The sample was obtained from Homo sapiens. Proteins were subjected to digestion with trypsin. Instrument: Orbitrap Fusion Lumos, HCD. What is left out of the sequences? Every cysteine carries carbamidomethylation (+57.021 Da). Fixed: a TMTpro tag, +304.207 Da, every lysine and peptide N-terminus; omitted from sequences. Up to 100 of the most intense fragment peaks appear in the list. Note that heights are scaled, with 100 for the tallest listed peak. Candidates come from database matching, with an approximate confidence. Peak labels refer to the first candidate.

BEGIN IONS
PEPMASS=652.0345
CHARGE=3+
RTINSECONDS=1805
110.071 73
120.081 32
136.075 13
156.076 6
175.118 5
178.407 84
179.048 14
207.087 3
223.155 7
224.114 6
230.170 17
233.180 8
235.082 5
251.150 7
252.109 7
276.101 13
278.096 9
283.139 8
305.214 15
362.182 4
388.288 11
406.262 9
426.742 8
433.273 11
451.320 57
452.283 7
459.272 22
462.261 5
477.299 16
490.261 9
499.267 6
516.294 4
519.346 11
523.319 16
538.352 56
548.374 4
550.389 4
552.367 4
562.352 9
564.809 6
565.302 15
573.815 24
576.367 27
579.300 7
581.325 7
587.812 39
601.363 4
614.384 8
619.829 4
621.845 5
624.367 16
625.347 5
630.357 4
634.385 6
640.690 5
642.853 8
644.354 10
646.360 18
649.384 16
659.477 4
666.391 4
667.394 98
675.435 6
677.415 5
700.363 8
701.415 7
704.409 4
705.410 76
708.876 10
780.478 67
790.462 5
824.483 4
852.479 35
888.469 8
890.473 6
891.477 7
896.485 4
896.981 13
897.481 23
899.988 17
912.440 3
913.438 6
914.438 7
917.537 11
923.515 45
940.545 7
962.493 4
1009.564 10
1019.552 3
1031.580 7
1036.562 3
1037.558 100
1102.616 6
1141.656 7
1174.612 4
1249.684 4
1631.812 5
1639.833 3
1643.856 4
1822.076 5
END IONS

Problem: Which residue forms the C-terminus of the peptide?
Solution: That is lysine (K).

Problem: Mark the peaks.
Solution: Imm-H 110.07 | Imm-F 120.08 | HL-CO internal 223.16 | NH-CO internal 224.11 | HL internal 251.15 | NH internal 252.11 | tag ion 305.21 | b1+ 406.26 | y1+ 451.32 | y5++ 459.27 | b2+ 477.30 | y6++ 516.29 | y2+ 538.35 | a3+ 548.37 | b3+ 576.37 | b8-NH3++ 579.30 | b8++ 587.81 | y8++ 625.35 | b9++ 644.35 | precursor-NH3+++ 646.36 | y3-H2O+ 649.38 | y3+ 667.39 | a4+ 677.42 | b10-NH3++ 700.36 | b4+ 705.41 | b10++ 708.88 | y4+ 780.48 | a5+ 824.48 | b5+ 852.48 | y5+ 917.54 | b6+ 923.52 | a7+ 1009.56 | b7-H2O+ 1019.55 | y6+ 1031.58 | b7+ 1037.56 | y7+ 1102.62 | b8+ 1174.61 | y8+ 1249.68

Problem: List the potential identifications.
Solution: TAVEFANHLESK [99%]

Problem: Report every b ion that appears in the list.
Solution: b1, b2, b3, b4, b5, b6, b7, b8, b9 and b10.

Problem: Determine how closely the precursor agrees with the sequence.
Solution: Referenced to the computed m/z of 652.0345, the error is 0.0 ppm.

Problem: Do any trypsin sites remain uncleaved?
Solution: No missed sites.

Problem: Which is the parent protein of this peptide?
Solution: Zinc finger protein 777 (ZNF777, Q9ULD5), residues 226 to 237.